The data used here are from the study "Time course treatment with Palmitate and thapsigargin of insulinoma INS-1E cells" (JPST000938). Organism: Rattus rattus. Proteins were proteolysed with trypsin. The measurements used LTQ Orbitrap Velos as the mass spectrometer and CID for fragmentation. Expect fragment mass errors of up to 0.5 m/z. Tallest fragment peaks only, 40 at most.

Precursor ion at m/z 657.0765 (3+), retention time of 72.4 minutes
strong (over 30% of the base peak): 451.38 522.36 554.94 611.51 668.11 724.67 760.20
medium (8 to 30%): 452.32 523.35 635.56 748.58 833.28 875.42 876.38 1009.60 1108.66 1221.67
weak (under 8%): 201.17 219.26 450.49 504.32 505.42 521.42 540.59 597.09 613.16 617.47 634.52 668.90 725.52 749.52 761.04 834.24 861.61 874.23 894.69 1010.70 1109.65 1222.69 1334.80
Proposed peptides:
- (itraq8)-TLDFIDVLLLAK(itraq8): 0.99
PTMs: an iTRAQ 8-plex tag on the N-terminus and an iTRAQ 8-plex tag on K12 | Molecular formula: C79[13C]14H157N19[15N]2O24 | Calculated monoisotopic mass: 1968.2121 Da | Mass error: -2.2 ppm | Intensity explained: 86% | Backbone bonds with an ion: 8 of 11 | Neutral mass: 1968.208 Da
Annotation:
mz,ion
451.38,y1
522.36,y2
635.56,y3
748.58,y4
861.61,y5
634.52,b3
894.69,b5
1009.60,b6
1108.66,b7
554.94,b7^2+
1221.67,b8
611.51,b8^2+
1334.80,b9
668.11,b9^2+
724.67,b10^2+
760.20,b11^2+
504.32,y2-H2O
617.47,y3-H2O
452.32,y1 M+1
523.35,y2 M+1
749.52,y4 M+1
1010.70,b6 M+1
1109.65,b7 M+1
1222.69,b8 M+1